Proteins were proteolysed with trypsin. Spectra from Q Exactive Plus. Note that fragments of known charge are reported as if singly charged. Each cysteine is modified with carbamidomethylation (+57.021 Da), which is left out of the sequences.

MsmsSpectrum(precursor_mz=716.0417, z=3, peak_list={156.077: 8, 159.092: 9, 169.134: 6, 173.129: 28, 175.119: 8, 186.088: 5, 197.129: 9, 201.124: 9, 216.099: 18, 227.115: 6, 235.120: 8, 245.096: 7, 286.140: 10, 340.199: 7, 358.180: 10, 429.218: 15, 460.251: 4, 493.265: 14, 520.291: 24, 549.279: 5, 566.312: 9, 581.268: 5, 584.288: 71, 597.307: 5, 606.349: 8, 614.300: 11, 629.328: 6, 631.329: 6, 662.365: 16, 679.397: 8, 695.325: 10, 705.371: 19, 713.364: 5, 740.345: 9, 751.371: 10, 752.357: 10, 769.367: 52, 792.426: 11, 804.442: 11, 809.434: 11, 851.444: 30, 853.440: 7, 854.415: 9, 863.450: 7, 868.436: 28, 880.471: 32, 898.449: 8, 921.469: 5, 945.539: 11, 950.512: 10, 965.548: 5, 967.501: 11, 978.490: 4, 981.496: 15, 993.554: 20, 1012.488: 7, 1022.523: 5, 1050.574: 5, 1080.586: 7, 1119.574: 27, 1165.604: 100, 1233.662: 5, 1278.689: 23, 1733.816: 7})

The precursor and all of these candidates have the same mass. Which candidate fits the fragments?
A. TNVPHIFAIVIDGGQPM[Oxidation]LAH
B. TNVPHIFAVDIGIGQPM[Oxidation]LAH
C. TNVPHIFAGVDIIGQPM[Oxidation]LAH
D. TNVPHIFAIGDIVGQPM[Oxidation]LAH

The answer is TNVPHIFAIGDIVGQPM[Oxidation]LAH, option D. Matched fragment ions of the b and y series: 11 for A, 10 for B, 10 for C and 15 for D.

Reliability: 99%
Explained peaks:
1165.604  b11
584.288  y5
769.367  y7
880.471  b8
868.436  y8
520.291  y5-CH4SO
1278.689  b12
993.554  b9
705.371  y7-CH4SO
216.099  b2
662.365  b6
429.218  int PM[Oxidation]LA
809.434  b7
804.442  y8-CH4SO
286.140  int IGD
358.180  int PM[Oxidation]L
695.325  y6-NH3
566.312  int PHIFA
197.129  int VP
156.077  y1
679.397  int PHIFAI
235.120  int PH
340.199  y3
245.096  int PM[Oxidation]
863.450  b8-NH3
631.329  b12-NH3(2+)
227.115  y2
169.134  int VP-CO
549.279  b5
1050.574  b10
186.088  int GQ